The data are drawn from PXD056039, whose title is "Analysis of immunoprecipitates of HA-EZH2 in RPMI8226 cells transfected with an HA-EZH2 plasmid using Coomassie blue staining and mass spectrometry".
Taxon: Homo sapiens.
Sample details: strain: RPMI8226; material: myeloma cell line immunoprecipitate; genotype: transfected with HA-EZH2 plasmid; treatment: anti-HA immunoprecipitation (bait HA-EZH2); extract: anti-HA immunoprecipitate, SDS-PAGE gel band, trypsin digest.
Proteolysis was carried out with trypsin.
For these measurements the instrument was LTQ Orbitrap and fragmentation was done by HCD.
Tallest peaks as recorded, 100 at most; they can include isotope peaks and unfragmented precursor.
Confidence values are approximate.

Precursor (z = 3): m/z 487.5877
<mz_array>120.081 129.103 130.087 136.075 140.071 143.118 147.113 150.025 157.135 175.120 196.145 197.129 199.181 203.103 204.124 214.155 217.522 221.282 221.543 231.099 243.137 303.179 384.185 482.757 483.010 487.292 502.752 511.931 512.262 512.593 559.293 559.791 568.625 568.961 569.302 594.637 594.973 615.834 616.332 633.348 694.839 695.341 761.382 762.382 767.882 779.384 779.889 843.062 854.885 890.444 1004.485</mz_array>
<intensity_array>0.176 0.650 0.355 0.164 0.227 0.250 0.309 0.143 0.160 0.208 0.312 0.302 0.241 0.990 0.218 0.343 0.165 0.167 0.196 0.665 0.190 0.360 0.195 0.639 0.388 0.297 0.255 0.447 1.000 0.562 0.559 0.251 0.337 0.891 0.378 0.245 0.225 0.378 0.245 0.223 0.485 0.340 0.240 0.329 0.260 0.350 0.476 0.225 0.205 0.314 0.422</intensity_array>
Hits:
- TEILNQEW[Oxidation]KQR, probability 75%
Neutral mass: 1459.741 Da
Matched peaks:
a(2)	203.103
b(2)	231.099
y(8)^2	559.293
y(7)	1004.485
y(9)^2	615.834
y(2)	303.179
y(5)	762.382
y(6)	890.444
y(7)^2	502.752
y(8)^2 13C	559.791
y(9)^2 13C	616.332
y(4)	633.348
y(1)	175.120